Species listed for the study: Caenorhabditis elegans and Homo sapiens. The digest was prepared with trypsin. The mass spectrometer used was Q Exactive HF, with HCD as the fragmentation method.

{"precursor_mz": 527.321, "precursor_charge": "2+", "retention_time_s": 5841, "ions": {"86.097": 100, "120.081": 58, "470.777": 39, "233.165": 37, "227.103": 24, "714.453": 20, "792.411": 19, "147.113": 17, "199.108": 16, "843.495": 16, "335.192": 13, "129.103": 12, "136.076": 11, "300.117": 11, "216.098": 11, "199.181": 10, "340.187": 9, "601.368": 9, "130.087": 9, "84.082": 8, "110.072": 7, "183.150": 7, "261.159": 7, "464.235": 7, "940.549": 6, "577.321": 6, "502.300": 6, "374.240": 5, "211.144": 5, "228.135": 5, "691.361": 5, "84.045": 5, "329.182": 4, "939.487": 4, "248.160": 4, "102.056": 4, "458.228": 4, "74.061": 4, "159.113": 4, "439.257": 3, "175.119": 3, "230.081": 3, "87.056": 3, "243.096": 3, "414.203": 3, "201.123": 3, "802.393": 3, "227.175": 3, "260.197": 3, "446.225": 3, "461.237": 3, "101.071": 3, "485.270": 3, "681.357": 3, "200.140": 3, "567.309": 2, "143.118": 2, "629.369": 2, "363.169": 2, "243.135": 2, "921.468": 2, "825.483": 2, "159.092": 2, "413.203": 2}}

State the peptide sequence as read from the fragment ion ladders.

The precursor at m/z 527.321 with charge 2+ has a neutral mass of 1052.627 Da.

Here is the y series, read from the C-terminus and starting from water plus a proton (19.018):
y1 147.113: +128.095 = K
y2 260.197: +113.084 = L/I
y3 374.240: +114.043 = N
y4 502.300: +128.060 = Q
y5 601.368: +99.068 = V
y6 714.453: +113.085 = L/I
y7 843.495: +129.042 = E
y8 940.549: +97.054 = P
Interval from the last y ion to the full peptide (MH+): 113.09 = L/I

Series: b; read from: N-terminus; start: a proton (1.007):
b2 211.144: +210.137 = perhaps L/I + P (order unknown)
b3 340.187: +129.043 = E

Matched peptide: IPELVQNLK. Calculated mass: 1052.623 Da. Telling L from I takes more than these masses.

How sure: 99%
Interpreted peaks:
86.097 → imm L/I
470.777 → y8^2+
227.103 → int PE
714.453 → y6
147.113 → y1
199.108 → int PE-28
843.495 → y7
129.103 → y1-18
340.187 → b3
601.368 → y5
130.087 → y1-17
84.082 → imm K-17
183.150 → a2
940.549 → y8
502.300 → y4
374.240 → y3
211.144 → b2
228.135 → int VQ
84.045 → imm E-18
102.056 → imm E
439.257 → int PELV
87.056 → imm N
260.197 → y2
101.071 → imm Q
485.270 → y4-17
681.357 → int PELVQN
200.140 → int VQ-28
243.135 → int EL
825.483 → y7-18